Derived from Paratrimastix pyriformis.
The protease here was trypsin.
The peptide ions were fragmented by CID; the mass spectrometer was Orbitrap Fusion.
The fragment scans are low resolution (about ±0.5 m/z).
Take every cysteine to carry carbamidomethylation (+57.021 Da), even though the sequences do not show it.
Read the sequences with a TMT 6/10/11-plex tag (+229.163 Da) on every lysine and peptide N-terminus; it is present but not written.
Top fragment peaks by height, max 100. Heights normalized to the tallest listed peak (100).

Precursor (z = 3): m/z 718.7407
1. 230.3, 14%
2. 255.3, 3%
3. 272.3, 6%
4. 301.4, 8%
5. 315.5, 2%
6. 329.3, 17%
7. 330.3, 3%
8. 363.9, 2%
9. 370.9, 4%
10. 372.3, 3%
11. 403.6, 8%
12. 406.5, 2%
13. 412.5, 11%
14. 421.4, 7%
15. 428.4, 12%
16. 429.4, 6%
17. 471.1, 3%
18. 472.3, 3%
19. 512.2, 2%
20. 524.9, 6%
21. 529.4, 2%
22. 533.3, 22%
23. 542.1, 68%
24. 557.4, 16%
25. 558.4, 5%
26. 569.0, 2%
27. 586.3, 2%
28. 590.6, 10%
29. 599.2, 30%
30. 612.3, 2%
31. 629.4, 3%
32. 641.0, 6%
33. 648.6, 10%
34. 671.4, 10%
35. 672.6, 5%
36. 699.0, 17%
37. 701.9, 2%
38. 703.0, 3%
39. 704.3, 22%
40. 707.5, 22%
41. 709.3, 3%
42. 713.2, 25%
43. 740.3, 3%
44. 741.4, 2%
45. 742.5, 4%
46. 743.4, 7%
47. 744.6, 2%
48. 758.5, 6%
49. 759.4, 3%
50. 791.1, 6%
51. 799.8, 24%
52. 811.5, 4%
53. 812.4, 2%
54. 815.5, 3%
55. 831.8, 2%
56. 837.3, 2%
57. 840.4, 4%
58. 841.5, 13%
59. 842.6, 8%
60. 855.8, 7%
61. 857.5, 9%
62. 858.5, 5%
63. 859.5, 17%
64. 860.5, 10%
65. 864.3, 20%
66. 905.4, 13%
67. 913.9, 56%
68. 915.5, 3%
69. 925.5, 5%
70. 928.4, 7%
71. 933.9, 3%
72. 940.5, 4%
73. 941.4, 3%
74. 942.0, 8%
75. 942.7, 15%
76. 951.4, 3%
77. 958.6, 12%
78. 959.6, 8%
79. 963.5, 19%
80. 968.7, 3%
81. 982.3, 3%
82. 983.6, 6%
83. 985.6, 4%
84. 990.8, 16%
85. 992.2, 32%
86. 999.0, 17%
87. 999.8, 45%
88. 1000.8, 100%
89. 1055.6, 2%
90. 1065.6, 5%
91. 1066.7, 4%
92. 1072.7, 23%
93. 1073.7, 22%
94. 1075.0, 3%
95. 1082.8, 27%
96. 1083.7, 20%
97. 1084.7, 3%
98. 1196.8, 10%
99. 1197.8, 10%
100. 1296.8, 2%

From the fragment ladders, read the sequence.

Precursor (3+) at m/z 718.7407: neutral mass 2153.200 Da.

y series, read from the C-terminus, starting from water plus a proton (19.018):
y2 272.3: +253.3 = a gap, perhaps P + R
y ion 857.5: +585.2 = a gap, left open
y ion 985.6: +128.1 = Q
y ion 1082.8: +97.2 = P
y ion 1196.8: +114.0 = N
Beyond the last y ion, up to the whole peptide (MH+): 957.4 = a gap, left open

The b ladder begins at 1.007 (a proton) and is read from the N-terminus:
b1 329.3: +328.3 = V with the terminal +229.16
b2 428.4: +99.1 = V
b3 557.4: +129.0 = E
b4 671.4: +114.0 = N
b5 758.5: +87.1 = S
b6 859.5: +101.0 = T
b7 958.6: +99.1 = V
b8 1072.7: +114.1 = N

Result: VVENSTVNPQ[gap 585.2][gap 253.3], incomplete where a mass is shown.

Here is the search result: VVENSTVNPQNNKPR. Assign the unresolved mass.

585.2: NNK[TMT6plex], 585.344 by calculation
253.3: PR, 253.154 by calculation
Whole peptide: calculated 2153.196 Da, measured 2153.200.

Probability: 99%
What each peak is:
272.3  y2+
372.3  y4++
857.5  y5+
985.6  y6+
1082.8  y7+
542.1  y7++
1196.8  y8+
599.2  y8++
648.6  y9++
699.0  y10++
742.5  y11++
799.8  y12++
864.3  y13++
913.9  y14++
329.3  b1+
428.4  b2+
557.4  b3+
671.4  b4+
758.5  b5+
859.5  b6+
958.6  b7+
1072.7  b8+
990.8  b14++
255.3  y2-NH3+
841.5  b6-H2O+
940.5  b7-H2O+
1055.6  b8-NH3+
301.4  a1+
529.4  a3+
713.2  parent-H2O+++
558.4  b3+ iso1
759.4  b5+ iso1
842.6  b6-H2O+ iso1
858.5  y5+ iso1
860.5  b6+ iso1
941.4  b7-H2O+ iso1
959.6  b7+ iso1
1083.7  y7+ iso1